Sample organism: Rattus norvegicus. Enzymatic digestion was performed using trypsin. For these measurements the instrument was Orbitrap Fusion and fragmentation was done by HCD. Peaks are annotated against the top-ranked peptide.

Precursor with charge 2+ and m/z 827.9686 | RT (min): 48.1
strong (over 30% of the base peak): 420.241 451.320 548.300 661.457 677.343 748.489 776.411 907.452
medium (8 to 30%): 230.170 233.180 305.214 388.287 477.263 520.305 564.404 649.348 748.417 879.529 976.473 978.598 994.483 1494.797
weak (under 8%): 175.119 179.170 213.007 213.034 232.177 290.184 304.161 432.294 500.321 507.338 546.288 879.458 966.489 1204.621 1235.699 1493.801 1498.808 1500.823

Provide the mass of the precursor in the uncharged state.
1653.923 Da, the result of (m/z minus 1.00728) times 2.

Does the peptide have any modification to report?
Yes, this peptide carries a TMTpro tag on the N-terminus and a TMTpro tag on K10.

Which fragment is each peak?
{"y1 +K(tmtpro)": 451.320, "y2 +L": 564.404, "y3 +P": 661.457, "y4 +S": 748.489, "y5 +M": 879.529, "y6 +V": 978.598, "y9 +GAE": 1235.699, "b1 +(tmtpro)-D": 420.241, "b2 +G": 477.263, "b3 +A": 548.300, "b4 +E": 677.343, "b5 +V": 776.411, "b6 +M": 907.452, "b7 +S": 994.483, "b9 +PL": 1204.621, "b7-H2O": 976.473, "a3": 520.305, "a4": 649.348, "a5": 748.417, "a6": 879.458, "a7": 966.489, "cleaved tag": 305.214}

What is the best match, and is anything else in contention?
(tmtpro)-DGAEVMSPLK(tmtpro) [99%]